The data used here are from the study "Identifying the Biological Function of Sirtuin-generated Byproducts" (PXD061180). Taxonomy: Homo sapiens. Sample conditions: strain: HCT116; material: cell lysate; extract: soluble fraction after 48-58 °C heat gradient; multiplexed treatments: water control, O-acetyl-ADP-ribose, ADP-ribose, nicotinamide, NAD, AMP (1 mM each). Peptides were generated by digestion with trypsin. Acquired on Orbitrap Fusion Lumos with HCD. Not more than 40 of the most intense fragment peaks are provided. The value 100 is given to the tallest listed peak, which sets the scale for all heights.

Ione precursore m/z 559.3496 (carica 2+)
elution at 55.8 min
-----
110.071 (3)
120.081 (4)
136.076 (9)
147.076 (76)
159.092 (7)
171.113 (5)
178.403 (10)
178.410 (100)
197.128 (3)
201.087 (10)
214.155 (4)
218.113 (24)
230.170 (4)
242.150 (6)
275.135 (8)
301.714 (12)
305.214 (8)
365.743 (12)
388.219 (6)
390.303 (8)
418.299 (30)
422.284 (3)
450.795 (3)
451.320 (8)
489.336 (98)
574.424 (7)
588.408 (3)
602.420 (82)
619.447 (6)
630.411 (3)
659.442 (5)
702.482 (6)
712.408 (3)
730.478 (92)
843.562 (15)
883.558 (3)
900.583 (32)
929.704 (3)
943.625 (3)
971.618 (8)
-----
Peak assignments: y(1) at 147.076, internal LG at 171.113, y(2)-NH3 at 201.087, internal IQ-CO at 214.155, y(2) at 218.113, internal IQ at 242.150, y(3) at 275.135, tag ion at 305.214, y(4) at 388.219, a(1) at 390.303, b(1) at 418.299, b(2) at 489.336, a(3) at 574.424, b(3) at 602.420, a(4) at 702.482, b(4) at 730.478, b(5) at 843.562, b(6)-NH3 at 883.558, b(6) at 900.583, a(7) at 943.625, b(7) at 971.618
Interpretation: [+304.2071]-LAIQLGAQ
ID confidence: 0.99
Not ruled out: none close
Modified residues: a TMTpro tag on the N-terminus
Molecular formula: C44[13C]7H89N11[15N]2O14
Error: +1.7 ppm
Intensity explained: 73%
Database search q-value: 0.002
Protein: Pyrroline-5-carboxylate reductase 2 (PYCR2, Q96C36)
Position in protein: 201-208
Organism: Homo sapiens
Termini: one end was not made by the enzyme
Order not fixed by the main ion series: none